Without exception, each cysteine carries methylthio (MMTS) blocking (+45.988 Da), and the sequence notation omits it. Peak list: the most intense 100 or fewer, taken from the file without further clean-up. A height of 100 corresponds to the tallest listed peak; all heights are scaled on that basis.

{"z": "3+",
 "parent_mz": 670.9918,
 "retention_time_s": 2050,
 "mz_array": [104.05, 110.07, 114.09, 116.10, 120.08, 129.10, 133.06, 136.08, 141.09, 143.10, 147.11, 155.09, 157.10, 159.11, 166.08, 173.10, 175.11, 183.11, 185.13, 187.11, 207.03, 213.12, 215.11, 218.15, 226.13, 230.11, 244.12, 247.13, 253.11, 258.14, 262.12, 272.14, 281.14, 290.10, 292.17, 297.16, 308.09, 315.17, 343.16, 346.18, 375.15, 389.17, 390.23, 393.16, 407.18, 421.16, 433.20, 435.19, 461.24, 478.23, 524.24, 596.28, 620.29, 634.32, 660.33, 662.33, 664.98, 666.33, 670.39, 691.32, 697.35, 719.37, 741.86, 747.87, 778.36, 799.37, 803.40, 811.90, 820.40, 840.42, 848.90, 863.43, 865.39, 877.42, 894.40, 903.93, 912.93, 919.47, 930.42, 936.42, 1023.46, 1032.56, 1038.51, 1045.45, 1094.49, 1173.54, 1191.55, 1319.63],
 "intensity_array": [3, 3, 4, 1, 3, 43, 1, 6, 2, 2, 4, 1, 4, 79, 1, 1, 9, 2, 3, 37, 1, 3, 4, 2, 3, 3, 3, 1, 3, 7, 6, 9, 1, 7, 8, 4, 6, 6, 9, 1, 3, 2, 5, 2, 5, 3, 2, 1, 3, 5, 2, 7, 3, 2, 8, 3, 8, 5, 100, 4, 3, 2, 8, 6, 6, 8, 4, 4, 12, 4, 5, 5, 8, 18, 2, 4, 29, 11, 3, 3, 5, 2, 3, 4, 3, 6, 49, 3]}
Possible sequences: {"SVAGVDYKPASASSADDKDK": "99%"}
Mods: none
Monoisotopic mass: 2009.9542 Da
Mass error: -0.3 ppm
Stretches of unproven order: S1-V2, K18-D19
What each peak is: {"129.10": "y1-H2O", "136.08": "Y immonium", "147.11": "y1", "157.10": "int GV", "159.11": "a2", "187.11": "b2", "230.11": "int ASA", "258.14": "b3", "292.17": "int YK", "315.17": "b4", "343.16": "int AGVD", "390.23": "y3", "433.20": "y8(2+)", "435.19": "int GVDY", "596.28": "y12(2+)", "620.29": "y5", "660.33": "y13(2+)", "664.98": "prec-H2O(3+)", "691.32": "y6", "741.86": "y14(2+)", "778.36": "y7", "799.37": "y15(2+)", "803.40": "b8-NH3", "848.90": "y16(2+)", "865.39": "y8", "877.42": "y17(2+)", "903.93": "y18-H2O(2+)", "912.93": "y18(2+)", "936.42": "y9", "1023.46": "y10", "1094.49": "y11", "1173.54": "y12-H2O", "1191.55": "y12", "1319.63": "y13"}

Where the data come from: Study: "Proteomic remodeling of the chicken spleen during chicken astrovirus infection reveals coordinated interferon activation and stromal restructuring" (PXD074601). Material from Gallus gallus was analysed. The study asks how chicken astrovirus infection, linked to white chick syndrome, changes the spleen proteome. Twenty-one-day-old specific-pathogen-free White Leghorn chickens were orally infected with the virus or given PBS, and spleens taken 4 days later were compared by label-free quantitative proteomics and integrated with earlier RNA-seq data. The sample: strain: specific-pathogen-free White Leghorn; material: spleen; time: 4 days post-infection. Digestion protease: trypsin. Measurements were performed with Q Exactive as the instrument.